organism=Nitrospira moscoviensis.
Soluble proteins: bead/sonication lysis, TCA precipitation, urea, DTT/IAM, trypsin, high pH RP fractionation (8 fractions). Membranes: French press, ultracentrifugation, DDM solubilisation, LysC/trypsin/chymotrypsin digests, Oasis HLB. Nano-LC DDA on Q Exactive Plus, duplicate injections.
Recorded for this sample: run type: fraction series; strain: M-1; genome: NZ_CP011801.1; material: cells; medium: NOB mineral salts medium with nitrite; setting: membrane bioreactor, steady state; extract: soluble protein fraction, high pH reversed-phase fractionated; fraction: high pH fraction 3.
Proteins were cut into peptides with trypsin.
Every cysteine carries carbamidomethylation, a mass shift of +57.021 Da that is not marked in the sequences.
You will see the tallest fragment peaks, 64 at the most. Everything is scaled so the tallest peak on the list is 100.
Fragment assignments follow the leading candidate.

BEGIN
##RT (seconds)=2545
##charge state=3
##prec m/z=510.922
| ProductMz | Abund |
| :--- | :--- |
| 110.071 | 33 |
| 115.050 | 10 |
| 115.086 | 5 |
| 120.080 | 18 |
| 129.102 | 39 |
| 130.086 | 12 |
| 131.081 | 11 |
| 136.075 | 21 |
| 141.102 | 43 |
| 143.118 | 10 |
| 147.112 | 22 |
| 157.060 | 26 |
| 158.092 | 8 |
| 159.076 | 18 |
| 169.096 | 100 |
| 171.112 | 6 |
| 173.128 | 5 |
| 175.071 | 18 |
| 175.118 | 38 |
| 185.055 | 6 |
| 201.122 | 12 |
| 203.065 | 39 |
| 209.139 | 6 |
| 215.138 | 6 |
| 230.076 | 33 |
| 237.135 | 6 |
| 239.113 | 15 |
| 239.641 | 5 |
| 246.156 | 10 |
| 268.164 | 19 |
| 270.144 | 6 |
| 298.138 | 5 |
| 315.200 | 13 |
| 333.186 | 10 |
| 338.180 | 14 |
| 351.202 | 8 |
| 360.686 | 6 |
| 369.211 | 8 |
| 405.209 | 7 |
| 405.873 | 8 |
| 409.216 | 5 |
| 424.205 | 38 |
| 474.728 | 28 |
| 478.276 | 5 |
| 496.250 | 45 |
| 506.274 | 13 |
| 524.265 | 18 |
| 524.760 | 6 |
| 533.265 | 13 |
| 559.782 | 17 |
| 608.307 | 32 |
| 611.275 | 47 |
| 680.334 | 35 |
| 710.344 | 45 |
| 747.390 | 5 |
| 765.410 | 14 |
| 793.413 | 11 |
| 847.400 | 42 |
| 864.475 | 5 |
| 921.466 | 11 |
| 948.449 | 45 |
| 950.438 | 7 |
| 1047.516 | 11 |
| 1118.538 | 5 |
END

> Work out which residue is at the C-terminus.
Arginine [R].

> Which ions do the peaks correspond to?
{"y1": 175.12, "y2": 246.16, "y3": 333.19, "y4": 496.25, "y5": 611.28, "y6": 710.34, "y7": 847.40, "y7^2": 424.21, "y8": 948.45, "y8^2": 474.73, "y9": 1047.52, "y9^2": 524.27, "y10^2": 559.78, "y11^2": 608.31, "y11^3": 405.87, "b2": 203.07, "y1-17": 158.09, "b2-18": 185.06, "b3-18": 298.14, "a2": 175.07, "internal SA-28": 131.08, "internal PA-28": 141.10, "internal AV-28": 143.12, "internal SA": 159.08, "internal PA": 169.10, "internal AV": 171.11, "internal VT-28": 173.13, "internal VT": 201.12, "internal HV-28": 209.14, "internal HV": 237.14, "internal TH": 239.11, "internal PAV": 268.16, "internal VTH": 338.18, "internal PAVT": 369.21, "internal AVTH": 409.22, "internal PAVTH": 506.27, "H immonium": 110.07, "Y immonium": 136.08}

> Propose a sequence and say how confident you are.
SDIPAVTHVDYSAR
Confidence: high